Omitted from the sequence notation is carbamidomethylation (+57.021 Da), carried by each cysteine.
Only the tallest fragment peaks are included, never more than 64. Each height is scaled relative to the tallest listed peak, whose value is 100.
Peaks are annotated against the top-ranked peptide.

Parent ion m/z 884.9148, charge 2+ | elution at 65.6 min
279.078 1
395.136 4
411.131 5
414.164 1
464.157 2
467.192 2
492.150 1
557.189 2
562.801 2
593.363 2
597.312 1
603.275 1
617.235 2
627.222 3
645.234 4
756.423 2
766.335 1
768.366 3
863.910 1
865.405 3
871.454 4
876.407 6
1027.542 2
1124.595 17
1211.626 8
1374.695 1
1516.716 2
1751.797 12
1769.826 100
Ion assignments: 593.36 y5, 756.42 y6 +Y, 871.45 y7 +D, 1027.54 y9 +GV, 1124.60 y10 +P, 562.80 y10++, 1211.63 y11 +S, 1374.70 y12 +Y, 395.14 b3 +YAC, 645.23 b5 +YS, 597.31 y11-H2O++, 1516.72 y13-H2O, 627.22 b5-H2O, 617.24 a5, 876.41 precursor-NH3++, 411.13 int(CYS), 603.28 int(PGVDYA)
Interpretation: YACYSPGVDYAYVIK 0.99
Theoretical neutral mass: 1767.8178 Da
Error: -1.6 ppm
Explained intensity: 33%
Backbone bonds with an ion: 7 of 14
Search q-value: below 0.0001
Measured neutral mass: 1767.815 Da
Residues whose order the peaks leave open: Y1-C3, G7-V8, A11-K15

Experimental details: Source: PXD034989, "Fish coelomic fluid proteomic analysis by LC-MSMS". Proteins were cut into peptides with trypsin. Instrument for these spectra: timsTOF Pro.